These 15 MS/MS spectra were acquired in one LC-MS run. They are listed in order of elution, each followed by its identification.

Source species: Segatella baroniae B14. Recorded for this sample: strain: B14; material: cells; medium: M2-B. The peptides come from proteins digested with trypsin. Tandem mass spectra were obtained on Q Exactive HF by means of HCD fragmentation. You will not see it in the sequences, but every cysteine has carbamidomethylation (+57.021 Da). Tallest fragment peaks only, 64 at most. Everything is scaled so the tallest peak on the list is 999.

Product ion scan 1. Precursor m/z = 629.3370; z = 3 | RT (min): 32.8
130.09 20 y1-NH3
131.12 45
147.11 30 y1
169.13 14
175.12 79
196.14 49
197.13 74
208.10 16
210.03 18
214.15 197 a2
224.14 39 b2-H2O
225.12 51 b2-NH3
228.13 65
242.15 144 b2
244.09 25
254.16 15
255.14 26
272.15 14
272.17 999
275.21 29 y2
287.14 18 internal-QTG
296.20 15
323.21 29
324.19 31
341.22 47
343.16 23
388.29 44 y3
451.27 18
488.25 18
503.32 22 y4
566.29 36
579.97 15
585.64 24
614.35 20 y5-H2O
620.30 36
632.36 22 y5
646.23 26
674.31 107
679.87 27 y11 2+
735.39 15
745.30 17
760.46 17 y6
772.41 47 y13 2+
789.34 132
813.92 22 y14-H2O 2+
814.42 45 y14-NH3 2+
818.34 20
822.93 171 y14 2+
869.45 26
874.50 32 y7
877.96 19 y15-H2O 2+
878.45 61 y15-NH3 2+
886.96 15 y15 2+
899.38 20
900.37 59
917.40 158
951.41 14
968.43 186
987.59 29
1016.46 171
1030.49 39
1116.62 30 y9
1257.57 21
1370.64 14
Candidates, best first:
1. IQTGQNQELNKEDLKK, probability 0.99
Chemical formula: C79H136N24O29
Calculated mass: 1884.9905 Da
Precursor mass error: -0.7 ppm
Explained intensity: 29%
Another precursor seems to contribute: QIVQDGETDPR, 2+, precursor 629.31. Ions: y1 at 175.12, y2 at 272.17, b3 at 341.22, y4 at 488.25, y6 at 674.31, y7 at 789.34, y8 at 917.40, y9 at 1016.46

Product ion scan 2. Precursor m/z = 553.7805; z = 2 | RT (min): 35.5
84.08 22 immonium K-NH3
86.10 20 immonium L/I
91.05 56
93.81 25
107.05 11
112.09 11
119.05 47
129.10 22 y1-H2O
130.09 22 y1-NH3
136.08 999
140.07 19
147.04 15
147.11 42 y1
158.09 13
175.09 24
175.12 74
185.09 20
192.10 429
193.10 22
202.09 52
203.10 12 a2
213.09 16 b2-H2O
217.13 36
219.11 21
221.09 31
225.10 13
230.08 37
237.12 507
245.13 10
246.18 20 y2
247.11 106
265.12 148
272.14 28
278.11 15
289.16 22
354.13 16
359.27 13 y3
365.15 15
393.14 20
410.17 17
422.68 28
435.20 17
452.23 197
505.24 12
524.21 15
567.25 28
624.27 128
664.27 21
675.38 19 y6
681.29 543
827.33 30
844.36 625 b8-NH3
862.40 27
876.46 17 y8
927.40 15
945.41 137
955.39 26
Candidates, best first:
1. ETSNGCVLVK, probability 0.99
Chemical formula: C45H79N13O17S
Calculated mass: 1105.5438 Da
Precursor mass error: +2.4 ppm
Explained intensity: 17%
Another precursor seems to contribute: YTYGGDYNR, 2+, precursor 554.74. Ions: y1 at 175.12, b2 at 265.12, y2 at 289.16, y3 at 452.23, y4 at 567.25, y5 at 624.27, y6 at 681.29, y8 at 945.41

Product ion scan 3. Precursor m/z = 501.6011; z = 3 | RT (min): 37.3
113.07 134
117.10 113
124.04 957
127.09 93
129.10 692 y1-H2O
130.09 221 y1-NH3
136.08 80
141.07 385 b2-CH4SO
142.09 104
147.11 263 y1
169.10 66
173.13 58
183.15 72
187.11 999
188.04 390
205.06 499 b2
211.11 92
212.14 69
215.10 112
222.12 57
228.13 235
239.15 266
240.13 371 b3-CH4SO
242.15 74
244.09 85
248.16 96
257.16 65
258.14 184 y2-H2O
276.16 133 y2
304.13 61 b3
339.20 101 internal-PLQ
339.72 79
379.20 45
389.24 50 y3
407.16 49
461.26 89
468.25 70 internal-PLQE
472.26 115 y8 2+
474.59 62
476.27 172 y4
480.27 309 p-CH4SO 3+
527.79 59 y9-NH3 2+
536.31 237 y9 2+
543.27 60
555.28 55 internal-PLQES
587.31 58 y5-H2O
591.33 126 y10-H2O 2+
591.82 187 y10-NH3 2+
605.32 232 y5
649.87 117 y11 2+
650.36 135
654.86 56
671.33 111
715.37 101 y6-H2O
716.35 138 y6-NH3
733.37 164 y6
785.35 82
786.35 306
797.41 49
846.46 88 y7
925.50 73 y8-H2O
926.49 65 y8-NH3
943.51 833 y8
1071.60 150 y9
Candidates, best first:
1. GM[Oxidation]VQKPLQESIEK, probability 0.99
Chemical formula: C64H111N17O22S
Calculated mass: 1501.7810 Da
Precursor mass error: +0.3 ppm
Explained intensity: 54%

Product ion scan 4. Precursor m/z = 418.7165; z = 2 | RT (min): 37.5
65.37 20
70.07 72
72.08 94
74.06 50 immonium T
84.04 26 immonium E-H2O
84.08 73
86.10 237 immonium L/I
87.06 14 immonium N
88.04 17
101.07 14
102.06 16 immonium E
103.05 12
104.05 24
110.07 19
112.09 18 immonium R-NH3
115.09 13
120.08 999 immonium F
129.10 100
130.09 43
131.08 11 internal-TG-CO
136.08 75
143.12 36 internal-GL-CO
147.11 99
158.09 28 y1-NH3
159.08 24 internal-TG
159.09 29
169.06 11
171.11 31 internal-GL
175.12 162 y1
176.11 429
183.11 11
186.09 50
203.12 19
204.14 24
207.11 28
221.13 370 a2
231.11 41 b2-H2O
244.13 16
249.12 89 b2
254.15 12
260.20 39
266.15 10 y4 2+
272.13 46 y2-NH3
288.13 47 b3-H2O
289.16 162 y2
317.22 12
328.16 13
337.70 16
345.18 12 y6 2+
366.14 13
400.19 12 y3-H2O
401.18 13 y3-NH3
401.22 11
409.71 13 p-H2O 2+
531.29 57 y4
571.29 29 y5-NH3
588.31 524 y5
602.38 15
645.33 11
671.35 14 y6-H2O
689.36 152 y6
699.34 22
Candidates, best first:
1. FTGLENR, probability 0.99
Chemical formula: C36H57N11O12
Calculated mass: 835.4188 Da
Precursor mass error: -0.4 ppm
Explained intensity: 69%

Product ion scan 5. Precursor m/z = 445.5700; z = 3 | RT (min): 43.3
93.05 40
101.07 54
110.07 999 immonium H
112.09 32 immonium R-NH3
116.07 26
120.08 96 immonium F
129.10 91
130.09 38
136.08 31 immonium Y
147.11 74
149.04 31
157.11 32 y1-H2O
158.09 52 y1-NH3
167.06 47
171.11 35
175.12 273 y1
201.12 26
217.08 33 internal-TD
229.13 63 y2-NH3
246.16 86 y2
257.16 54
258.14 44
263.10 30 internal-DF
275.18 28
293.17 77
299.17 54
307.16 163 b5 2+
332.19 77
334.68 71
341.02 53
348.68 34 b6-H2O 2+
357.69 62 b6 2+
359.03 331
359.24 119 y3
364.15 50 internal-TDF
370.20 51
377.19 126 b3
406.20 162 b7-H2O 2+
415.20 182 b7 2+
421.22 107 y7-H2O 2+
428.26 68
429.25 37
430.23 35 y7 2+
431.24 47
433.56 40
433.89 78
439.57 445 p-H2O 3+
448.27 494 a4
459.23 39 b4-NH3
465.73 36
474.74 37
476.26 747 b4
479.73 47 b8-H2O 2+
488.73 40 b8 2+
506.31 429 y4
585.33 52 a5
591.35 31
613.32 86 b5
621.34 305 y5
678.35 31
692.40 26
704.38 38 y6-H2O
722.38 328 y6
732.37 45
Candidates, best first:
1. RYGVHTDFIAR, probability 0.99
Chemical formula: C60H91N19O16
Calculated mass: 1333.6891 Da
Precursor mass error: -0.7 ppm
Explained intensity: 77%

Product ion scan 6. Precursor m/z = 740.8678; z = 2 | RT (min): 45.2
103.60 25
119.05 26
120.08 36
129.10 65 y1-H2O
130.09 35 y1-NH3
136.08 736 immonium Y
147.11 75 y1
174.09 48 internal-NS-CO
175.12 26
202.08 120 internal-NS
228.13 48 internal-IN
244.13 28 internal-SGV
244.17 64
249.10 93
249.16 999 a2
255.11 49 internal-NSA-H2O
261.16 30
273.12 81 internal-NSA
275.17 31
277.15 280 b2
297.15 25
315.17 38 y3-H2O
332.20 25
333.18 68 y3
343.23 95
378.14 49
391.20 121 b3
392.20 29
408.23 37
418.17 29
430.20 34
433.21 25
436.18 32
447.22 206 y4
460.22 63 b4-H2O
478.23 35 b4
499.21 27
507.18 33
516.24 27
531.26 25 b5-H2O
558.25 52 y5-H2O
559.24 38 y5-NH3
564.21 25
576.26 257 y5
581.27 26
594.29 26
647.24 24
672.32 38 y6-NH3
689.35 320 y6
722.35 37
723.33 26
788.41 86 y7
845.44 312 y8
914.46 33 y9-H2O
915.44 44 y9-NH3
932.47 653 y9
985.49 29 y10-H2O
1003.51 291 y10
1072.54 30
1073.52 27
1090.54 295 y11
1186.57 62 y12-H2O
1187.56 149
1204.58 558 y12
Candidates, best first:
1. YINSASGVIENGEK, probability 0.99
Chemical formula: C63H101N17O24
Calculated mass: 1479.7205 Da
Precursor mass error: +0.3 ppm
Explained intensity: 84%

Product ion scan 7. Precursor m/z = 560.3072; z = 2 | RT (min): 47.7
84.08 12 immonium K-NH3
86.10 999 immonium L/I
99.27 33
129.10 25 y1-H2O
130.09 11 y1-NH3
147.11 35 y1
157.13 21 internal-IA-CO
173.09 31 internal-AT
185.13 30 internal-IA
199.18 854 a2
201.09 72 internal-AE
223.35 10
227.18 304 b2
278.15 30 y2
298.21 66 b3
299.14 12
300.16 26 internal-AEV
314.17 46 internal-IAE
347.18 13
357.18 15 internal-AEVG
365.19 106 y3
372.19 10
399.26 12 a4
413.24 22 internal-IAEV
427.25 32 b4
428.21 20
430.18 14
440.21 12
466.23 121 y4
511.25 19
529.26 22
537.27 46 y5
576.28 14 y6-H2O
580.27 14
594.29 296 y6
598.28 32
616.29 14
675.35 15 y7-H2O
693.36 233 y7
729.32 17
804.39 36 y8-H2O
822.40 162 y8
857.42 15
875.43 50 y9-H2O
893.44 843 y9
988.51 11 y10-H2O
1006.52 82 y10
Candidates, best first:
1. IIAEVGATSMK, probability 0.99
Chemical formula: C48H86N12O16S
Calculated mass: 1118.6005 Da
Precursor mass error: -0.6 ppm
Explained intensity: 95%

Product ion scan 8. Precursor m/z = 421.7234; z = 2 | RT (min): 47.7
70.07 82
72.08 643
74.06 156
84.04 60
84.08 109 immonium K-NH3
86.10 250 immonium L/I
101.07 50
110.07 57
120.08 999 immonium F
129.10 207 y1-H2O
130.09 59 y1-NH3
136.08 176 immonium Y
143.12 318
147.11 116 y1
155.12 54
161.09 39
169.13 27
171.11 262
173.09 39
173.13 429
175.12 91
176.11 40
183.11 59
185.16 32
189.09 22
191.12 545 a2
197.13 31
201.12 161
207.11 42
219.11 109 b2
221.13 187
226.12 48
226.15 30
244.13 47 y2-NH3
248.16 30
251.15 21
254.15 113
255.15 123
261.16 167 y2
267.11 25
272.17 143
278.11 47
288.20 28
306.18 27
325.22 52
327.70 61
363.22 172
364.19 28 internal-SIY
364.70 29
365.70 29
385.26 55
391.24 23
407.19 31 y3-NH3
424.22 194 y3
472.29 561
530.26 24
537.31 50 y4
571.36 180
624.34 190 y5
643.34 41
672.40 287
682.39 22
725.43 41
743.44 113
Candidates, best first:
1. AFSIYNK, probability 0.99
Chemical formula: C40H59N9O11
Calculated mass: 841.4334 Da
Precursor mass error: -1.4 ppm
Explained intensity: 39%
Another precursor seems to contribute: VATVSLPR, 2+, precursor 421.76. Ions: b2 at 171.11, y1 at 175.12, y2 at 272.17, y3 at 385.26, y4 at 472.29, y5 at 571.36, y6 at 672.40, y7 at 743.44

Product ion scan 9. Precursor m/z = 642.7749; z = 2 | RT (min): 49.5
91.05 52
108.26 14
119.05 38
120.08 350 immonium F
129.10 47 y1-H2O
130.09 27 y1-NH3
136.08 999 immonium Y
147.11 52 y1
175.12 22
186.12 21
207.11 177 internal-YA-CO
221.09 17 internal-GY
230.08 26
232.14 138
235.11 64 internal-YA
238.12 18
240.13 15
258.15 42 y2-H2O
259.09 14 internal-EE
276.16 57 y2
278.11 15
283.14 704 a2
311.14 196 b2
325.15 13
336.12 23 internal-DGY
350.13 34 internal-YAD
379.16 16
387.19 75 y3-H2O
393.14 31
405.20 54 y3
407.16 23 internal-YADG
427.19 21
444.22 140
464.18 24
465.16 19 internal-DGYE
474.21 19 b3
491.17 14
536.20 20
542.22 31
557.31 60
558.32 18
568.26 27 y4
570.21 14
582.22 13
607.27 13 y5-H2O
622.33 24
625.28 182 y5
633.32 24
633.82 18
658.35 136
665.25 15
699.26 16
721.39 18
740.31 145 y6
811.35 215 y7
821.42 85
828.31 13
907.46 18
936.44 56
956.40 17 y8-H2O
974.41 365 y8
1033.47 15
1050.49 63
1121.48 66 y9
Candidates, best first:
1. YFYADGYEEK, probability 0.99
Chemical formula: C61H77N11O20
Calculated mass: 1283.5346 Da
Precursor mass error: +0.5 ppm
Explained intensity: 76%

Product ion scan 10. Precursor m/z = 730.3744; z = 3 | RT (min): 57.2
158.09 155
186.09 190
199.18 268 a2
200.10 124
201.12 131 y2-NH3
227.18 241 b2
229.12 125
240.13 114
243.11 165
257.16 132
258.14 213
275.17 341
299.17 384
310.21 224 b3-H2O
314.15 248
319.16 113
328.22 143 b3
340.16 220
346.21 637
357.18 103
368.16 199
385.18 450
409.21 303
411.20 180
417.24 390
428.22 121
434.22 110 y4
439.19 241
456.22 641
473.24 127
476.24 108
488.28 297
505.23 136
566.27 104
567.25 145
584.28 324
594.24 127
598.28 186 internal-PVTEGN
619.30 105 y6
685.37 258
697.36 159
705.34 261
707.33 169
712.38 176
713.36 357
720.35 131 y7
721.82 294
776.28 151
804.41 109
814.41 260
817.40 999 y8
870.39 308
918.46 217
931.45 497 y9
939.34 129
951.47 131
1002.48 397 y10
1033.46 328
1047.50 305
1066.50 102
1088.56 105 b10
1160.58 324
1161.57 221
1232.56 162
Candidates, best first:
1. ILTYPVTEGNVANPTNASEAK, probability 0.90
Chemical formula: C95H153N25O34
Calculated mass: 2188.1012 Da
Precursor mass error: +0.1 ppm
Explained intensity: 23%

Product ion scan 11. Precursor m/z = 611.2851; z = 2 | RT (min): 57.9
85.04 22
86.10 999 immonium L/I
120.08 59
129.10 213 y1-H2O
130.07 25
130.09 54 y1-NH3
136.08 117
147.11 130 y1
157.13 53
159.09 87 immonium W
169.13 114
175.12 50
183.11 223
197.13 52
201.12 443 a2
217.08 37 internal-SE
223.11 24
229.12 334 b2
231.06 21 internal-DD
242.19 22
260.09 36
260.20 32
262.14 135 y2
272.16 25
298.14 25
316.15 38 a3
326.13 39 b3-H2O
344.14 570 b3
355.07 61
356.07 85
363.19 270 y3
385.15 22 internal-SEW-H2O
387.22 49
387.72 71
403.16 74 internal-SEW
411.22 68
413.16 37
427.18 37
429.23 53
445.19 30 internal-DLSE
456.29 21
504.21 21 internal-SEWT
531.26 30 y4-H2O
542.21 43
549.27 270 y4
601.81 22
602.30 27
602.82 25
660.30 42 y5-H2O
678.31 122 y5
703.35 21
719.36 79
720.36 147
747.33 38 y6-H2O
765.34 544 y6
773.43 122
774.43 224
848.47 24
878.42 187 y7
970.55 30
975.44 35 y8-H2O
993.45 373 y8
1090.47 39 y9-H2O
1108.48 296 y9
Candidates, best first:
1. LDDLSEWTDK, probability 0.99
Chemical formula: C53H80N12O21
Calculated mass: 1220.5561 Da
Precursor mass error: -0.4 ppm
Explained intensity: 72%

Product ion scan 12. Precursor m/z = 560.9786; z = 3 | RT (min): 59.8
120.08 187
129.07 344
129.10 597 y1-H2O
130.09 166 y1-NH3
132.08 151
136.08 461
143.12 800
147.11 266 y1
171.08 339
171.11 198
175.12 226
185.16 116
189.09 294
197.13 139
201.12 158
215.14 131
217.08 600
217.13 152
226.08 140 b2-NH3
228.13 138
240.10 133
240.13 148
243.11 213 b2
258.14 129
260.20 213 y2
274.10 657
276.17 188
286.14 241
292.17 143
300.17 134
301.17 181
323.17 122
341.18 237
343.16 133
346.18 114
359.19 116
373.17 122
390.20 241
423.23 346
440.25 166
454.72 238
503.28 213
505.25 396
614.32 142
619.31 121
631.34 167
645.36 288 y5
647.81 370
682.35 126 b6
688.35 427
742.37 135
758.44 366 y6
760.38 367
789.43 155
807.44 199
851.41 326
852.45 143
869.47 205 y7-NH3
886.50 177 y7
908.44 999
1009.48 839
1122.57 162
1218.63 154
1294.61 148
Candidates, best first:
1. NQPLTQIQIEQQLK, probability 0.90
Chemical formula: C73H125N21O24
Calculated mass: 1679.9206 Da
Precursor mass error: -4.0 ppm
Explained intensity: 17%

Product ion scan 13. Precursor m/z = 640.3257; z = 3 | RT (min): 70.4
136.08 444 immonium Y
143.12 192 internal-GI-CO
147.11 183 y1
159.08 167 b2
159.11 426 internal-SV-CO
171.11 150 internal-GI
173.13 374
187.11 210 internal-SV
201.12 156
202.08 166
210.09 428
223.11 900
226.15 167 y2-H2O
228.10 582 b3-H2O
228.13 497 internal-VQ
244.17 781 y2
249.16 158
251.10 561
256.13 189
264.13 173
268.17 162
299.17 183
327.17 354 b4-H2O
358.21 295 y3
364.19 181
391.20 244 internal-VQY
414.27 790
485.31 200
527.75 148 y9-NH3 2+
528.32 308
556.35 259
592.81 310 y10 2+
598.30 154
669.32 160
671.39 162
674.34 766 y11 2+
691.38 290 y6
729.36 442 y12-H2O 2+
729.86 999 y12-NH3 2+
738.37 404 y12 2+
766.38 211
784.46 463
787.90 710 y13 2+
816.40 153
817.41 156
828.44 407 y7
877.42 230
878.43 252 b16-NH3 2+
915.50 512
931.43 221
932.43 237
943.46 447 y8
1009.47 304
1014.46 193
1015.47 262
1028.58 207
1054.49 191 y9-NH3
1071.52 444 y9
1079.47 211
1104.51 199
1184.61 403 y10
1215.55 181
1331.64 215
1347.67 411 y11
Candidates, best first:
1. ASSVVQYLQDHYGINPK, probability 0.99
Chemical formula: C86H131N23O27
Calculated mass: 1917.9585 Da
Precursor mass error: -1.7 ppm
Explained intensity: 54%

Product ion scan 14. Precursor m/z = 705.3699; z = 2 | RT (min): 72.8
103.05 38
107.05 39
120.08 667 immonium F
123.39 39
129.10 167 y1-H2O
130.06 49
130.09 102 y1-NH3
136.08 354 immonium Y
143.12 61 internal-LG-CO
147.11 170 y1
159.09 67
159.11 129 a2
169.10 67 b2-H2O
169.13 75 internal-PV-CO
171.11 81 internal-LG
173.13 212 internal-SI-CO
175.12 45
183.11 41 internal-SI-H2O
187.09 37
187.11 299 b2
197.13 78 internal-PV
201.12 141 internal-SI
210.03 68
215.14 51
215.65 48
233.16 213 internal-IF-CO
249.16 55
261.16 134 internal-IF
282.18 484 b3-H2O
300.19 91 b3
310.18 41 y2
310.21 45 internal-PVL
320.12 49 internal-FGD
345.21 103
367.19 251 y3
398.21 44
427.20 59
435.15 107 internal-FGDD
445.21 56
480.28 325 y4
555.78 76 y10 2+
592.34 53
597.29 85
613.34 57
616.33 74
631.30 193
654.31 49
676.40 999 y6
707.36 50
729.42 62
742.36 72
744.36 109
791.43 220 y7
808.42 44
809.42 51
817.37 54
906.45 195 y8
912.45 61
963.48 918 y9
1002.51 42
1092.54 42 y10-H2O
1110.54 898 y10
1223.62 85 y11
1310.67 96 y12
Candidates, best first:
1. VSIFGDDPVLGYK, probability 0.99
Chemical formula: C66H100N14O20
Calculated mass: 1408.7238 Da
Precursor mass error: +1.0 ppm
Explained intensity: 81%

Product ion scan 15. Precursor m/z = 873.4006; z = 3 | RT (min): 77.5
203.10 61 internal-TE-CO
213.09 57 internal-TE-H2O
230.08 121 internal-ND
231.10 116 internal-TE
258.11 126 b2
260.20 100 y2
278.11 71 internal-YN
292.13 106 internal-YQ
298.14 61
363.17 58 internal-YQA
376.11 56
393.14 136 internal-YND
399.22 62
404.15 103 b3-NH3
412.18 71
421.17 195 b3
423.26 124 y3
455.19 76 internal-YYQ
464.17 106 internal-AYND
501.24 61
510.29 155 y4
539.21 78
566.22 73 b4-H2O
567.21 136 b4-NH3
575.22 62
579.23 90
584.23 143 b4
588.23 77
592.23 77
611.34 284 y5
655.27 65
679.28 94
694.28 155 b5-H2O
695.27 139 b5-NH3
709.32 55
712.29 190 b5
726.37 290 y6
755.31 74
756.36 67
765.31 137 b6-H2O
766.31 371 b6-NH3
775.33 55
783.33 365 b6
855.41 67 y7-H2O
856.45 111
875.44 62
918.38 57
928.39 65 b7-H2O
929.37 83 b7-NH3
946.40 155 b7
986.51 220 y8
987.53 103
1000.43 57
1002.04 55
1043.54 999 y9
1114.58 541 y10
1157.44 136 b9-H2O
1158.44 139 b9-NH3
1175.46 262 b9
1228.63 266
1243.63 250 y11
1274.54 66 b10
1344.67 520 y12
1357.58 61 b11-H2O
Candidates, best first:
1. QEYYQAYNDVTEAGIFDTSYLK, probability 0.99
Chemical formula: C119H168N26O41
Calculated mass: 2617.1860 Da
Precursor mass error: -2.3 ppm
Explained intensity: 81%